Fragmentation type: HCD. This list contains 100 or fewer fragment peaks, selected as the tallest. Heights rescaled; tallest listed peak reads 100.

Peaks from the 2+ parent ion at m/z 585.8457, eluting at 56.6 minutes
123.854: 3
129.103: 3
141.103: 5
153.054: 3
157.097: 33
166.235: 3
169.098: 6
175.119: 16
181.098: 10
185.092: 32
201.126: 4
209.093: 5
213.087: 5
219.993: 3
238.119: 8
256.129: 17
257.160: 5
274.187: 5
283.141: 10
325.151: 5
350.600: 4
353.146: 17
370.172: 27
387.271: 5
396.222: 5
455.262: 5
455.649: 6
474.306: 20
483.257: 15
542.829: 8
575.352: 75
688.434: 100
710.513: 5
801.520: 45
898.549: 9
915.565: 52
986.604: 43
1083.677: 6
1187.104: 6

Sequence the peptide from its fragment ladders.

Precursor (2+) at m/z 585.8457: neutral mass 1169.677 Da.

y-ion series, C-terminus onward, starting at 19.018 (water plus a proton):
y1 175.119: +156.101 = R
y2 274.187: +99.068 = V
y3 387.271: +113.084 = L/I
y4 474.306: +87.035 = S
y5 575.352: +101.046 = T
y6 688.434: +113.082 = L/I
y7 801.520: +113.086 = L/I
y8 915.565: +114.045 = N
y9 986.604: +71.039 = A
Whole peptide (MH+) minus the last y ion: 184.08 = tentatively P + S, order unknown

b-ion series, N-terminus onward, starting at 1.007 (a proton):
b2 185.092: +184.085 = tentatively P + S, order unknown
b3 256.129: +71.037 = A
b4 370.172: +114.043 = N
b5 483.257: +113.085 = L/I

From these steps alone: <184.085>ANLLTSLVR. Each L may be isoleucine.

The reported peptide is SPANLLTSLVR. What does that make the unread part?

The gap of 184.085 is SP, calculated 184.085.
The whole peptide comes to 1169.677 Da, against 1169.677 measured.

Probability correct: 99%
Peak assignments: internal PA-CO (141.10); a2 (157.10); internal PA (169.10); y1 (175.12); b2 (185.09); b3-H2O (238.12); b3 (256.13); y2-NH3 (257.16); y2 (274.19); internal PAN (283.14); b4-NH3 (353.15); b4 (370.17); y3 (387.27); internal PANL (396.22); a5 (455.26); y4 (474.31); b5 (483.26); y5 (575.35); y6 (688.43); y7 (801.52); y8 (915.57); y9 (986.60)